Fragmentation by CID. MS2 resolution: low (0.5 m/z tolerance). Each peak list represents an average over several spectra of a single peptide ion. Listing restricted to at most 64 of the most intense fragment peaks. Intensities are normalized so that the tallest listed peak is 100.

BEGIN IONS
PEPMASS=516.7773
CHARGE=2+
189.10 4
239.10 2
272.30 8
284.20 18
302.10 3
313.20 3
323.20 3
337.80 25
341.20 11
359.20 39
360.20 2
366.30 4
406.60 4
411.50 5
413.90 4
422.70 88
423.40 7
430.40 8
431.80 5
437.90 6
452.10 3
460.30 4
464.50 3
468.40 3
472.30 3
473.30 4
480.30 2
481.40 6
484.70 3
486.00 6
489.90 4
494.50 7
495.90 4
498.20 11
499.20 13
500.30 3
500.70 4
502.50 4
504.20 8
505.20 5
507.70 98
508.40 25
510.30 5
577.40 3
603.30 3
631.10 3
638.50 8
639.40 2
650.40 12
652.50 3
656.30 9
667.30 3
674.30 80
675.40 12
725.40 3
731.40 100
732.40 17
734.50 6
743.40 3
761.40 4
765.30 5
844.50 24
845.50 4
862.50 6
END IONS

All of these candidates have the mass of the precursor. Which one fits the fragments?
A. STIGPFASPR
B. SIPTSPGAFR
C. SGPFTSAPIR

STIGPFASPR (A). Totals of matched b and y ions: 15 for A, 2 for B and 4 for C.

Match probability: 99%
Annotation: 731.40 -> y7+, 507.70 -> p-H2O++, 422.70 -> y8++, 674.30 -> y6+, 359.20 -> y3+ or b4+, 337.80 -> y6++, 844.50 -> y8+, 284.20 -> b3-H2O+, 732.40 -> y7+ iso1, 675.40 -> y6+ iso1, 341.20 -> b4-H2O+ or y3-H2O+, 656.30 -> b7-H2O+ or y6-H2O+, 272.30 -> y2+, 430.40 -> y4+, 189.10 -> b2+, 845.50 -> y8+ iso1, 761.40 -> b8+, 302.10 -> b3+, 743.40 -> b8-H2O+, 603.30 -> b6+, 577.40 -> y5+